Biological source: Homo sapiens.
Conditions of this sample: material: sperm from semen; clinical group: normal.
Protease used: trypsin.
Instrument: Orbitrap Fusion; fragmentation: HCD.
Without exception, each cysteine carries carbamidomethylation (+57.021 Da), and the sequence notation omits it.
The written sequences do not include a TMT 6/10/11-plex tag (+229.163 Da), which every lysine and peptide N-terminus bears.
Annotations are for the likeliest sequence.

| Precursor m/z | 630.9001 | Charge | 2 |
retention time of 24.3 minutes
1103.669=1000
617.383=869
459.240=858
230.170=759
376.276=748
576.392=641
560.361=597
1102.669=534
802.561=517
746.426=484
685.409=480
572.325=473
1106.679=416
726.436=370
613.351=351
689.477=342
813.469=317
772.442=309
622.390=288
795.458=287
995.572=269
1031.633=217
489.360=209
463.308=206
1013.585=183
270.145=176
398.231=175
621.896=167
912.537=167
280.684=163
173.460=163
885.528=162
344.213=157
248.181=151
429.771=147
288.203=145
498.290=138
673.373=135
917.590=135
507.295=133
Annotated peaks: y1 at 376.276, y2 at 489.360, y3 at 576.392, y4 at 689.477, y5 at 802.561, y6 at 917.590, b1 at 344.213, b2 at 459.240, b3 at 572.325, b4 at 685.409, b5 at 772.442, b6 at 885.528, precursor-H2O²⁺ at 621.896, precursor-NH3²⁺ at 622.390, intact tag at 230.170
Peptide candidates:
#1 NDLISIK, 99%
Mods: only the fixed ones; Chemical formula: C51[13C]8H103N11[15N]2O16; Calculated mass: 1259.7855 Da; Error: +0.1 ppm; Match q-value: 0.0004; From protein: Protein NOXP20 (FAM114A1, Q8IWE2); Position in protein: 333-339; Protein's organism: Homo sapiens